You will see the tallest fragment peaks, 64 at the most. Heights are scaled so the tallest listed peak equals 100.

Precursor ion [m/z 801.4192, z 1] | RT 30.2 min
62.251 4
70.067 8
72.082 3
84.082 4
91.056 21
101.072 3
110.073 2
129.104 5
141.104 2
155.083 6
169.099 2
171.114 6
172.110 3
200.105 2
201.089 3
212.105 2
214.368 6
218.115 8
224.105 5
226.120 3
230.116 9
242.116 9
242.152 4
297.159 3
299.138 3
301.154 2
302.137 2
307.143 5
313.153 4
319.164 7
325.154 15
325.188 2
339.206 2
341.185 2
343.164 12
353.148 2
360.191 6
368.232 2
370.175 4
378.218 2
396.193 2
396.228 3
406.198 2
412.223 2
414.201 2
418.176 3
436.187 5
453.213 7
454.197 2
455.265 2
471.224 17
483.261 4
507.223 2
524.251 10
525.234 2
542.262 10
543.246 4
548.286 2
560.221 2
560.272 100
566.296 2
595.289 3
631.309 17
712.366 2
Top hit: VAAPGSTQA
Certainty: 0.99
Precursor mass error: +11.3 ppm; Intensity explained: 66%; Protein match: Cation-independent mannose-6-phosphate receptor (IGF2R, P11717); Position in protein: 32-40; Protein's organism: Homo sapiens; Neutral mass: 800.412 Da; Order not fixed by the main ion series: V1-A2
Peak annotations:
62.251 4 n/a
70.067 8 Imm-P
72.082 3 Imm-V
84.082 4 n/a
91.056 21 n/a
101.072 3 Imm-Q
110.073 2 n/a
129.104 5 n/a
141.104 2 internal-AP-CO
155.083 6 internal-PG
169.099 2 internal-AP
171.114 6 b2
172.110 3 n/a
200.105 2 y2-H2O
201.089 3 n/a
212.105 2 internal-TQ-H2O
214.368 6 n/a
218.115 8 y2
224.105 5 internal-PGS-H2O
226.120 3 internal-APG
230.116 9 internal-TQ
242.116 9 internal-PGS
242.152 4 b3
297.159 3 internal-AAPG
299.138 3 n/a
301.154 2 y3-H2O
302.137 2 n/a
307.143 5 n/a
313.153 4 internal-APGS
319.164 7 y3
325.154 15 n/a
325.188 2 n/a
339.206 2 b4
341.185 2 n/a
343.164 12 internal-PGST
353.148 2 n/a
360.191 6 n/a
368.232 2 a5
370.175 4 n/a
378.218 2 b5-H2O
396.193 2 n/a
396.228 3 b5
406.198 2 y4
412.223 2 n/a
414.201 2 n/a
418.176 3 n/a
436.187 5 n/a
453.213 7 n/a
454.197 2 n/a
455.265 2 a6
471.224 17 internal-PGSTQ
483.261 4 b6
507.223 2 n/a
524.251 10 n/a
525.234 2 n/a
542.262 10 y6-H2O
543.246 4 y6-NH3
548.286 2 n/a
560.221 2 n/a
560.272 100 y6
566.296 2 b7-H2O
595.289 3 n/a
631.309 17 y7
712.366 2 b8

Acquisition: The sample was prepared from Homo sapiens. Recorded for this sample: strain: HAP1; material: cultured cells; extract: HLA class I immunopeptides (W6/32 immunoprecipitation). The experiment did not involve protease digestion of the sample. Fragment spectra were generated by HCD and measured on Q Exactive HF.